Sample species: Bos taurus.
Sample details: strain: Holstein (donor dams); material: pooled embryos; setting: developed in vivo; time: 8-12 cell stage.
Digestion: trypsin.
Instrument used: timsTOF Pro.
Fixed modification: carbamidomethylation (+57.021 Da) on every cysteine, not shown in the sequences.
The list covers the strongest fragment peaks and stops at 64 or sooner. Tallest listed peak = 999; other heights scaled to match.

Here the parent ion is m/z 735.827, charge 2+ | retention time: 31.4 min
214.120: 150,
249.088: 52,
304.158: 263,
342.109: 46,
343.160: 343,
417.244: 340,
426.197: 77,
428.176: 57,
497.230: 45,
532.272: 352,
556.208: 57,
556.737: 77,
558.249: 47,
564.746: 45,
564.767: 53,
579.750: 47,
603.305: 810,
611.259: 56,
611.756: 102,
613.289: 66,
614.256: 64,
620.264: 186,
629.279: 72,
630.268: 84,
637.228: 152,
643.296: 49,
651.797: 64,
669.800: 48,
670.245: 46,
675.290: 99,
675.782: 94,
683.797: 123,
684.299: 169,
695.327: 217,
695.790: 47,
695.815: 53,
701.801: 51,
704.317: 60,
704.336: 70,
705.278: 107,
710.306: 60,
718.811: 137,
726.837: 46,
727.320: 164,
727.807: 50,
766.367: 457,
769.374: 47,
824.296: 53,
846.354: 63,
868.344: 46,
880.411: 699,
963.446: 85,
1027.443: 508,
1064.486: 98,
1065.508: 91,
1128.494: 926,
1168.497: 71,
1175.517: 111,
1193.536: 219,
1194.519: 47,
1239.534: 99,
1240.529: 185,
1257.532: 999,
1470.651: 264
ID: NVETM[Oxidation]NYADIER
Probability: 99%
Not ruled out: none found
Modified residues: oxidation on M5; Intensity explained: 73%; Cleavages seen: 9 of 11; From protein: Dihydrolipoyllysine-residue succinyltransferase component of 2-oxoglutarate dehydrogenase complex, mitochondrial (DLST, P11179); Protein's organism: Bos taurus; Neutral mass: 1469.639 Da; Residues whose order the peaks leave open: N1-V2, E11-R12
Annotation: y2 at 304.158, y3 at 417.244, y4 at 532.272, y5 at 603.305, y6 at 766.367, y7 at 880.411, y8 at 1027.443, y9 at 1128.494, y9++ at 564.746, y10 at 1257.532, y10++ at 629.279, b2 at 214.120, b3 at 343.160, b6 at 705.278, b7 at 868.344, y8-CH4SO at 963.446, y9-CH4SO at 1064.486, y10-CH4SO at 1193.536, y10-H2O at 1239.534, y10-NH3 at 1240.529, y10-H2O++ at 620.264, y11-H2O++ at 669.800, b4-H2O at 426.197, parent-NH3++ at 727.320, parent at 1470.651, int. TM[Oxidation] at 249.088